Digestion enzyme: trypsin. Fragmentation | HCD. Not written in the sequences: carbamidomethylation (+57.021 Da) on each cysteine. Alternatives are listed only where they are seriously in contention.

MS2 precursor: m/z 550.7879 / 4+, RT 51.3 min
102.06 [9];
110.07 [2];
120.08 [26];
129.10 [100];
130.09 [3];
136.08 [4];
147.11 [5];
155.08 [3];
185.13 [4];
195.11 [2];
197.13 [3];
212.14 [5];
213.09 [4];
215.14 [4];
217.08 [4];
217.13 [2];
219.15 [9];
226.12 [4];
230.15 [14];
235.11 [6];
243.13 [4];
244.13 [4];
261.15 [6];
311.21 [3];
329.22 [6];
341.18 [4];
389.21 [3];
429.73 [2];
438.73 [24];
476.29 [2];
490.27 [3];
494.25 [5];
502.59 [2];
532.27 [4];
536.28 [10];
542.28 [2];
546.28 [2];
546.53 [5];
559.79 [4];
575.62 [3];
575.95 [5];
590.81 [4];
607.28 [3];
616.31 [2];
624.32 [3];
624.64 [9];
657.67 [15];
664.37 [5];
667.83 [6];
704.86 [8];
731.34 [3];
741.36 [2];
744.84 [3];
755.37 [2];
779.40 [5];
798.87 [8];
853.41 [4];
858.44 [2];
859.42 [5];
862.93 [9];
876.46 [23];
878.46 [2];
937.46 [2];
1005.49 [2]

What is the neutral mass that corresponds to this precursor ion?
Computed: 2199.122 Da. Method: (m/z − 1.00728) × 4.

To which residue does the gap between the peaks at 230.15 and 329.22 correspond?
Gap 99.07: valine (V), residue mass 99.07.

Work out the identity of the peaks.
102.06 E immonium, 120.08 F immonium, 129.10 y1-H2O, 130.09 y1-NH3, 147.11 y1, 195.11 y3++, 212.14 b2-H2O, 213.09 int PD, 215.14 int EL-CO, 217.08 int SE, 230.15 b2, 235.11 int FS, 243.13 int EL, 244.13 y2-NH3, 261.15 y2, 311.21 b3-H2O, 329.22 b3, 341.18 int PDK, 389.21 y3, 429.73 y7-H2O++, 438.73 y7++, 476.29 b4, 490.27 int VFKD, 494.25 y8-H2O++, 536.28 y4, 546.28 prec-H2O++++, 546.53 prec-NH3++++, 559.79 y9++, 575.62 y14+++, 575.95 y14+++ 13C, 616.31 int PDKFQ, 624.32 y10++, 624.64 y15+++, 657.67 y16+++, 664.37 y5, 667.83 y11++, 741.36 y12++, 779.40 y6, 798.87 y13++, 858.44 y7-H2O, 859.42 y7-NH3, 862.93 y14++, 876.46 y7, 1005.49 y8

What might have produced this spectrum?
  TKVFKDFSELEPDKFQNK	99%

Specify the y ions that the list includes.
y1, y2, y3, y4, y5, y6, y7, y8, y9, y10, y11, y12, y13, y14, y15 and y16.